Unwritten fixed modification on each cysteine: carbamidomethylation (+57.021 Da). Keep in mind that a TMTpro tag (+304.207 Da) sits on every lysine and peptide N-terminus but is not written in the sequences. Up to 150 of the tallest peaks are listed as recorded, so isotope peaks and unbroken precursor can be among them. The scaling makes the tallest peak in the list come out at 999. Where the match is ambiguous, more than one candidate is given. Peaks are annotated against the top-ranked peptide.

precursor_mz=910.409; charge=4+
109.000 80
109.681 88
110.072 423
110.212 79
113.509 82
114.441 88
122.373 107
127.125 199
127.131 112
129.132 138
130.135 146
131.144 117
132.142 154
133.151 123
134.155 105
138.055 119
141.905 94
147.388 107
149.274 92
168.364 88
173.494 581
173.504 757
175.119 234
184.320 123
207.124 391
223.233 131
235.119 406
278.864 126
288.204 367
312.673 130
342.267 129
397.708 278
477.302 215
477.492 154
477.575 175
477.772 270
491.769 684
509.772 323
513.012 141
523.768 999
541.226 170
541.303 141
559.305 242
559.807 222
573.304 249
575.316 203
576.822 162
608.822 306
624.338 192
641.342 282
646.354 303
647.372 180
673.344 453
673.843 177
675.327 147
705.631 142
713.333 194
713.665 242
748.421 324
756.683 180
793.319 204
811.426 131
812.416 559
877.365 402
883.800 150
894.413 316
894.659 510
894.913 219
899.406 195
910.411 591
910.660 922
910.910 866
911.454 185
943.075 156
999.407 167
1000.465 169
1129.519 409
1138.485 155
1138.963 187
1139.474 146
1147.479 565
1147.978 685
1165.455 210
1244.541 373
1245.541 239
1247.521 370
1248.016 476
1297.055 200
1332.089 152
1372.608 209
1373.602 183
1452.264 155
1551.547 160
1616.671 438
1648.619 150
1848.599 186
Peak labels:
  175.119 y1
  288.204 y2
  575.316 y5
  646.354 y6
  1000.465 y10
  1129.519 y11
  1244.541 y12
  1372.608 y13
  1616.671 y15
  877.365 y16^2
  1147.479 y21^2
  1247.521 y23^2
  1297.055 y24^2
  943.075 y26^3
  477.302 b2
  624.338 b3
  812.416 b5
  523.768 b7^2
  573.304 b8^2
  608.822 b9^2
  673.344 b10^2
  713.333 b17^3
  1138.963 y21-NH3^2
  647.372 b4-CH4SO
  748.421 b5-CH4SO
  894.413 prec-CH4SO^4
  910.411 prec^4
  207.124 PH-CO internal
  235.119 PH internal
  541.226 PAENE internal
  110.072 H immonium
  127.125 tag reporter
  127.131 tag reporter
  129.132 tag reporter
  130.135 tag reporter
  131.144 tag reporter
  132.142 tag reporter
  133.151 tag reporter
  134.155 tag reporter
  673.843 b10^2 13C
  713.665 b17^3 13C
  894.659 prec-CH4SO^4 13C
  894.913 prec-CH4SO^4 13C2
  910.660 prec^4 13C
  910.910 prec^4 13C2
  1139.474 y21-NH3^2 13C
  1147.978 y21^2 13C
  1245.541 y12 13C
  1248.016 y23^2 13C
  1373.602 y13 13C
Peptide matches:
* TAM[Oxidation]STPHVAEPAENEHDEQDEN[Ammonia-loss]GAEASAELR [likely]
Precursor neutral mass: 3637.607 Da

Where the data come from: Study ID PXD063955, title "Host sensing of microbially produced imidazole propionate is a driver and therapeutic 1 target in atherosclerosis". Biological source: Mus musculus. The peptides come from proteins digested with trypsin. The instrument was Orbitrap Fusion, and the fragmentation method was HCD.